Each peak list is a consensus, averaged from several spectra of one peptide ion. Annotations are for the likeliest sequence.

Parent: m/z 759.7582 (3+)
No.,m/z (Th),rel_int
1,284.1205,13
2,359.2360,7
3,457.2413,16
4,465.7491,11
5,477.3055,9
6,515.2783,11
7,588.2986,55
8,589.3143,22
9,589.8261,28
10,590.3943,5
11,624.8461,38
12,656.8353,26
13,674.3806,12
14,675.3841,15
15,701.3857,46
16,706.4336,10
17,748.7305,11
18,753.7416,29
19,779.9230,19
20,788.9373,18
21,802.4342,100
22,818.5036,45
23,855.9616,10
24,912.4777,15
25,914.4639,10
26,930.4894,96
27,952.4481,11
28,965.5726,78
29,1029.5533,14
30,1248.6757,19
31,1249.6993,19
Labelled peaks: 359.24: y3 +ALR, 588.30: y5 +ND, 701.39: y6 +L, 802.43: y7 +T, 930.49: y8 +Q, 465.75: y8^2+, 1029.55: y9 +V, 515.28: y9^2+, 656.84: y12^2+ +PDA, 477.31: b4, 590.39: b5 +L, 818.50: b7 +DI, 965.57: b8 +F, 1248.68: b11 +PDA, 624.85: b11^2+, 674.38: b12^2+ +V, 788.94: b14^2+ +QT, 457.24: y4-NH3, 912.48: y8-H2O, 779.92: b14-H2O^2+, 753.74: p-H2O^3+, 284.12: internal PDA, 1249.70: b11 isotope
Likeliest peptide: LLLHLDIFPDAVQTLNDALR (firm, 99%)
Modified residues: none
Order not shown by the fragments: L1-H4, D6-I7, P9-A11, N16-D17, A18-R20

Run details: Source species: Zea mays. Spectra were acquired by CID fragmentation.